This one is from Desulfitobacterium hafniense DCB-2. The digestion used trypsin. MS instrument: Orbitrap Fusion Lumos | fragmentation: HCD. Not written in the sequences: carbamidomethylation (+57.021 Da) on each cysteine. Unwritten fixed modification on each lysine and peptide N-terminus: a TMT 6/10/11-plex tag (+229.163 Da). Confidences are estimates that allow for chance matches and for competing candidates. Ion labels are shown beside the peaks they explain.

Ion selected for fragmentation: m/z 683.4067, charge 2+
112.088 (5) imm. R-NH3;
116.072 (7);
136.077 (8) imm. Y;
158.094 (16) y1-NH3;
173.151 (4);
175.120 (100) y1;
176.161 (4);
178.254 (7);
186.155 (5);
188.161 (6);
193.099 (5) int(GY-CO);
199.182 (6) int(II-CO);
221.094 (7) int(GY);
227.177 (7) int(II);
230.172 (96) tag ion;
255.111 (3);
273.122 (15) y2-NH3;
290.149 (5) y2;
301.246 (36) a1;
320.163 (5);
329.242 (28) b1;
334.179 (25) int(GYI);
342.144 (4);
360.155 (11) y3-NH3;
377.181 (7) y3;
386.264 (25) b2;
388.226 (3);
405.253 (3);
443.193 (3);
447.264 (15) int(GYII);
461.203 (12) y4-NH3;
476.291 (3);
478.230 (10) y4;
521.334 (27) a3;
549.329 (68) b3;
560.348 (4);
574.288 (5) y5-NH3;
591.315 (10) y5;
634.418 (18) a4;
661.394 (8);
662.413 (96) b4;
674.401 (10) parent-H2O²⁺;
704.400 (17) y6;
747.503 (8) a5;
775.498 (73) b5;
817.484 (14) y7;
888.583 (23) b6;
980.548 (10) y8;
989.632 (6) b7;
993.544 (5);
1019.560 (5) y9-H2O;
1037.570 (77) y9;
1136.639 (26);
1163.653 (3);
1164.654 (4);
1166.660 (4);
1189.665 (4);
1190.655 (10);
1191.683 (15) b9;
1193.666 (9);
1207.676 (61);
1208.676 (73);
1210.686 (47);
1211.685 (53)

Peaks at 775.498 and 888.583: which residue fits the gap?
With a residue mass of 113.084, leucine or isoleucine (L/I) matches the gap of 113.085.

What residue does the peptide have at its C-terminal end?
R, that is, arginine.

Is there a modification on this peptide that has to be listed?
No modifications to list.

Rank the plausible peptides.
1. VGYIIITSDR 99%

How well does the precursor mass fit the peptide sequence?
The error is +8.9 ppm relative to the theoretical m/z of 683.4006.

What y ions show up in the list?
y1, y2, y3, y4, y5, y6, y7, y8 and y9.

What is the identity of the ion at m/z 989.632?
The m/z 989.632 peak is b7, meaning the first 7 residues (VGYIIIT), charge 1+.